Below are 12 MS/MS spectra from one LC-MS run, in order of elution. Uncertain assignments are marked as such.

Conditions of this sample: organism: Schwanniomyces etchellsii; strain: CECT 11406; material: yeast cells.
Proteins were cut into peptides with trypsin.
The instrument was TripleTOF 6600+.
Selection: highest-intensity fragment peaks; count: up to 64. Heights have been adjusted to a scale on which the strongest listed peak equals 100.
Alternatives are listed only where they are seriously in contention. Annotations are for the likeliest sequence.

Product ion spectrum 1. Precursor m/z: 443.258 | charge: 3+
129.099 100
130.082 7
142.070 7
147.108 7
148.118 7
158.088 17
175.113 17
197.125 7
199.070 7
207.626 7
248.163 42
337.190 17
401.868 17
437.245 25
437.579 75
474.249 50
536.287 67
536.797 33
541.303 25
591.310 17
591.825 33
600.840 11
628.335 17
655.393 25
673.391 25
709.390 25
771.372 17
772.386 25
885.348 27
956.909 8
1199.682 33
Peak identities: {"248.163": "y2", "474.249": "y4", "673.391": "y6", "536.287": "y10++", "1199.682": "y11", "591.825": "y11-NH3++", "709.390": "b7-NH3", "437.245": "prec-H2O+++", "437.579": "prec-NH3+++"}
Candidates, best first:
#1 KKPVSDAKPETK | 90%

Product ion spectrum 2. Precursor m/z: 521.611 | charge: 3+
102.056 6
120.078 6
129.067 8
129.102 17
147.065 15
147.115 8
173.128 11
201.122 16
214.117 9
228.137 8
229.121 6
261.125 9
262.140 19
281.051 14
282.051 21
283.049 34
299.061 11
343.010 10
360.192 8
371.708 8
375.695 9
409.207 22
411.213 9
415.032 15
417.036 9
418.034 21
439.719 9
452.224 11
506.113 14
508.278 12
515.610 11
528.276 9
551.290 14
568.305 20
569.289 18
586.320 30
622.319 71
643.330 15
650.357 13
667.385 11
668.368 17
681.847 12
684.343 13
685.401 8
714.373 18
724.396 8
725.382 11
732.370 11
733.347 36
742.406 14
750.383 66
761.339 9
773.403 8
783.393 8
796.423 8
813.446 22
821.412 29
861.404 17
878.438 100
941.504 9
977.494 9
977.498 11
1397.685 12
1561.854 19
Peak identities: {"147.115": "y1", "262.140": "y2", "409.207": "y3", "508.278": "y4", "622.319": "y5", "750.383": "y6", "375.695": "y6++", "821.412": "y7", "411.213": "y7++", "878.438": "y8", "439.719": "y8++", "977.498": "y9", "586.320": "b5", "685.401": "b6", "742.406": "b7", "371.708": "b7++", "813.446": "b8", "941.504": "b9", "528.276": "b10++", "129.102": "y1-H2O", "732.370": "y6-H2O", "733.347": "y6-NH3", "861.404": "y8-NH3", "120.078": "b2-H2O++", "568.305": "b5-H2O", "569.289": "b5-NH3", "667.385": "b6-H2O", "668.368": "b6-NH3", "724.396": "b7-H2O", "725.382": "b7-NH3", "796.423": "b8-NH3", "515.610": "prec-H2O+++", "129.067": "int GA", "173.128": "int TV-CO", "201.122": "int TV", "214.117": "int NV", "229.121": "int VE", "102.056": "immonium E"}
Candidates, best first:
#1 QKTVEVGAQNVFDK | 99%

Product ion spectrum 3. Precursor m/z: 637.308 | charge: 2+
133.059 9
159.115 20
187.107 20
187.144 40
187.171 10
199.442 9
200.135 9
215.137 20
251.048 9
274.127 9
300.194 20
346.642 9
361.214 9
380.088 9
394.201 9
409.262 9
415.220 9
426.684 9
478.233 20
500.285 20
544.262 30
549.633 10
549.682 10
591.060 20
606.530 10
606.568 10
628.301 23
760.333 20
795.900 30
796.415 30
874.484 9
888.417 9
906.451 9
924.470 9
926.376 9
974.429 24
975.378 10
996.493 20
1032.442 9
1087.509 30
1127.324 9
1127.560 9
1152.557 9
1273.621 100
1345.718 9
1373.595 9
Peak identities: {"760.333": "y6", "974.429": "y8", "1087.509": "y9", "544.262": "y9++", "187.107": "b2", "300.194": "b3", "415.220": "b4", "159.115": "a2", "628.301": "prec-H2O++", "1273.621": "prec"}
Candidates, best first:
#1 SVIDVTEHDMK | 90%

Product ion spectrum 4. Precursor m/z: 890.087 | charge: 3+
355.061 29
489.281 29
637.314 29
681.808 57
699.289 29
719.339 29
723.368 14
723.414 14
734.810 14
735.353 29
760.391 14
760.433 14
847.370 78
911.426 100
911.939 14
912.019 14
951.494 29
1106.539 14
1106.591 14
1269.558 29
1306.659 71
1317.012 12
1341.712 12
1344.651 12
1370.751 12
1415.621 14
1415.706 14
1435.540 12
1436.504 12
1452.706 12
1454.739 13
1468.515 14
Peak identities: {"489.281": "y4", "951.494": "y8", "735.353": "y13++", "911.426": "y17++", "847.370": "b7", "1415.621": "b13", "1269.558": "b12-NH3"}
Candidates, best first:
#1 FSEFHAQPPSASENSTDLPHNLSR | 60%

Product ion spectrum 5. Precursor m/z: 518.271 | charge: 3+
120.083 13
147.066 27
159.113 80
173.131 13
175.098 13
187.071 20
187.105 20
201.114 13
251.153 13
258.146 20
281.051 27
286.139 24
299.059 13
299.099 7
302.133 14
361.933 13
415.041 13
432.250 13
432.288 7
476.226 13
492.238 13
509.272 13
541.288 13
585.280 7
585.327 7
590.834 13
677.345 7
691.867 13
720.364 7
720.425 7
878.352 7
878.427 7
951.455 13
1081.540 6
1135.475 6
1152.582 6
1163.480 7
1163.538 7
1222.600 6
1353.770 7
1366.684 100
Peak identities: {"432.250": "y4", "541.288": "y10++", "1366.684": "y13", "187.105": "b2", "302.133": "b3", "585.327": "b6", "951.455": "y9-NH3", "476.226": "y9-NH3++", "159.113": "a2", "187.071": "int DA", "286.139": "int VDA"}
Candidates, best first:
#1 SVDAVIQGDHVLDGK | 85%

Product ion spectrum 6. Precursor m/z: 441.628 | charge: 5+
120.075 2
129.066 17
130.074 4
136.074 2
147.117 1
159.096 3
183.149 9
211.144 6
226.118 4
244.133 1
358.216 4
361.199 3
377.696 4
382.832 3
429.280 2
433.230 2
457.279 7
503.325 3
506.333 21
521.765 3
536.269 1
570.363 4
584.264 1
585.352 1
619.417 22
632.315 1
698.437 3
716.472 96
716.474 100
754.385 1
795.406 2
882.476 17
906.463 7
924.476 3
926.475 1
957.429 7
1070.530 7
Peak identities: {"147.117": "y1", "503.325": "y4", "924.476": "y7", "361.199": "b3", "957.429": "b8", "1070.530": "b9", "906.463": "y7-H2O", "632.315": "b11-NH3++", "136.074": "immonium Y"}
Candidates, best first:
#1 RFGWDTHGLPIEYEIDKK | 90%

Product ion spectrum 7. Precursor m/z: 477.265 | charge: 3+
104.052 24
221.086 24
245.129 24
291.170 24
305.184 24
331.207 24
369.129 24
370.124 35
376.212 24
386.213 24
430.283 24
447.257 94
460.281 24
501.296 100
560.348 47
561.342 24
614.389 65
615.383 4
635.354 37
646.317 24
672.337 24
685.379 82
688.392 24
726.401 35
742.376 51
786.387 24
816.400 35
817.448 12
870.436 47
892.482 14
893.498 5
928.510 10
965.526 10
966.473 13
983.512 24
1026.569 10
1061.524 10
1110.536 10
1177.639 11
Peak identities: {"305.184": "y3", "376.212": "y4", "447.257": "y5", "560.348": "y6", "688.392": "y7", "742.376": "b7", "870.436": "b8", "983.512": "b9", "965.526": "b9-H2O"}
Candidates, best first:
#1 LPFPDTAQLAAASK | 85%

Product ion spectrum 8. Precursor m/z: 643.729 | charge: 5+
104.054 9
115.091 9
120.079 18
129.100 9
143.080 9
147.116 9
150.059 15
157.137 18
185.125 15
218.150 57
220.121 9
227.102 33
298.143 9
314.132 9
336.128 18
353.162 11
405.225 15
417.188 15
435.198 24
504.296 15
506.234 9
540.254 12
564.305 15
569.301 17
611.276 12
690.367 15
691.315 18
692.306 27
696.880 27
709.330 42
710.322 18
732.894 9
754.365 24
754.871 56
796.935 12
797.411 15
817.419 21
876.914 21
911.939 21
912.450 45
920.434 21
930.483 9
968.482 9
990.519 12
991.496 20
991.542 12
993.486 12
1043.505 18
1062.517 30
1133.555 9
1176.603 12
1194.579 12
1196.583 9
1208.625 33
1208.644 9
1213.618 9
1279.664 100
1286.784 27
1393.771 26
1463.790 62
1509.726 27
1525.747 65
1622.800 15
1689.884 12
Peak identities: {"218.150": "y2", "990.519": "y9", "569.301": "y10++", "1208.625": "y11", "1279.664": "y12", "696.880": "y13++", "1463.790": "y14", "1689.884": "y16", "1176.603": "y22++", "353.162": "b3", "709.330": "b7", "1525.747": "b15", "1622.800": "b16", "911.939": "b18++", "968.482": "b19++", "993.486": "y19-NH3++", "336.128": "b3-NH3", "435.198": "b4-NH3", "506.234": "b5-NH3", "691.315": "b7-H2O", "692.306": "b7-NH3", "754.365": "b15-H2O++", "754.871": "b15-NH3++", "227.102": "int EP", "405.225": "int PGIH", "504.296": "int PGIHV", "120.079": "immonium F"}
Candidates, best first:
#1 QHSVAGEPGIHVPTDPEALAAFSTVRDVDAK | 90%

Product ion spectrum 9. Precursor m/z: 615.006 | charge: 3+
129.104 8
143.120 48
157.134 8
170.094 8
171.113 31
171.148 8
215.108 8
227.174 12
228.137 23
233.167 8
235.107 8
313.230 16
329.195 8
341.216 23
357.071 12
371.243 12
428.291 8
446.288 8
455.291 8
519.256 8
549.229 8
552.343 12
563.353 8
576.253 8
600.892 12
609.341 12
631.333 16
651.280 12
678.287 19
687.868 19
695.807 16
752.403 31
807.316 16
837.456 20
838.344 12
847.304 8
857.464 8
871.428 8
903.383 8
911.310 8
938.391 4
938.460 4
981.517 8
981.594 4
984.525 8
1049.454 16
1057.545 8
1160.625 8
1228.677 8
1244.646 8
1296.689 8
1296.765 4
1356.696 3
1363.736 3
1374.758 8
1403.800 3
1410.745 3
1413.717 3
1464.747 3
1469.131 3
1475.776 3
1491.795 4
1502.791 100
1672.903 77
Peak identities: {"1160.625": "y9", "631.333": "y10++", "1374.758": "y11", "687.868": "y11++", "1502.791": "y13", "1672.903": "y15", "171.113": "b2", "228.137": "b3", "341.216": "b4", "1244.646": "y10-NH3", "143.120": "a2", "609.341": "prec-NH3+++"}
Candidates, best first:
#1 GLGIGALTSLNRDEWLK | 90%
Likely interfering peptide: ILIDPPFLEEEC(+57.02)QNK (3+), giving b2 227.174, b4 455.291, b5 552.343, y5 678.287, y8 1049.454

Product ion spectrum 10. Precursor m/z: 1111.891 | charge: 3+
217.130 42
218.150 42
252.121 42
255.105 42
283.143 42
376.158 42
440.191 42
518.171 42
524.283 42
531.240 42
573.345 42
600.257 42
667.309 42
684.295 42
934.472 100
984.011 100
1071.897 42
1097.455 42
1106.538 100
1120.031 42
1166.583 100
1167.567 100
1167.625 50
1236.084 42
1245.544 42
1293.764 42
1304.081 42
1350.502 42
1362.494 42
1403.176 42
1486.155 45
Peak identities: {"218.150": "y2", "1166.583": "y11", "1120.031": "y20++", "934.472": "b16++", "984.011": "b17++", "1167.567": "y21-H2O++"}
Candidates, best first:
#1 SPNTLKVELIHDGNYWVSNPFNEAFTAAAK | 60%

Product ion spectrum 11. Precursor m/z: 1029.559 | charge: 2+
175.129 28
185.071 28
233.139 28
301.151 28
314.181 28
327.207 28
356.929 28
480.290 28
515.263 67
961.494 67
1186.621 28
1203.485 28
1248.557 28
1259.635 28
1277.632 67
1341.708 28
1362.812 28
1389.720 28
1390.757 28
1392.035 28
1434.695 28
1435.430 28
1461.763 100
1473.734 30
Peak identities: {"961.494": "y8", "1277.632": "y11", "1461.763": "y13", "1473.734": "b14", "1259.635": "y11-H2O", "480.290": "b5-H2O", "1341.708": "b13-H2O"}
Candidates, best first:
#1 LAELAVALQTSFDNPLDIK | 60%

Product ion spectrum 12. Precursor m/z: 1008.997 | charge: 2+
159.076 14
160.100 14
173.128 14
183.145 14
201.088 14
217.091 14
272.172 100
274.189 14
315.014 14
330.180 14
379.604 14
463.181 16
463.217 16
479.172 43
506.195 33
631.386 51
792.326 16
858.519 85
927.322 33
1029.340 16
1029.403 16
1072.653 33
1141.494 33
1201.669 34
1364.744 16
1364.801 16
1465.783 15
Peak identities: {"272.172": "y2", "631.386": "y5", "858.519": "y7", "1072.653": "y9", "1201.669": "y10", "1364.744": "y11", "479.172": "b4", "927.322": "b8-H2O"}
Candidates, best first:
#1 SDFESSYETLVQFVIPR | 90%